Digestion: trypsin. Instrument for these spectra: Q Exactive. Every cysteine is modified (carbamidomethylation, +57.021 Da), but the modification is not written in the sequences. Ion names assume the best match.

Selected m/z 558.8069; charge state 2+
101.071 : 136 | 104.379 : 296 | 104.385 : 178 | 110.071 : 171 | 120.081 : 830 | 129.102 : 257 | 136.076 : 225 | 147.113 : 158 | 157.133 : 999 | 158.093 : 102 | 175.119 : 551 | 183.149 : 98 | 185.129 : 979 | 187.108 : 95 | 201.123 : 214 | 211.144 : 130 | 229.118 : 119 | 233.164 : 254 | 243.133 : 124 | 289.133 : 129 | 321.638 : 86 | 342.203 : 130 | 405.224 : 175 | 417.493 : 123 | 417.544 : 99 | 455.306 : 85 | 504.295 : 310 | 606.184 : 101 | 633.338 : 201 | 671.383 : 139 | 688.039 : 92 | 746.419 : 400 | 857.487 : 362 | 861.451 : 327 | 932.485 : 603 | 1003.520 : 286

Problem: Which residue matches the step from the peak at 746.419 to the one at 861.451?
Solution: Here the gap is 115.032, a match for aspartate (D) with its residue mass of 115.027.

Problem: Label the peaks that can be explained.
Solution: y1 = 175.119 | y3 = 405.224 | y4 = 504.295 | y5 = 633.338 | y6 = 746.419 | y7 = 861.451 | y8 = 932.485 | y9 = 1003.520 | b2 = 185.129 | y1-NH3 = 158.093 | y2-NH3 = 289.133 | a2 = 157.133 | internal DL-CO = 201.123 | internal DL = 229.118 | internal LE = 243.133 | internal LEV = 342.203

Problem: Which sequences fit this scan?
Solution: LAADLEVVMR
Estimated confidence: 99%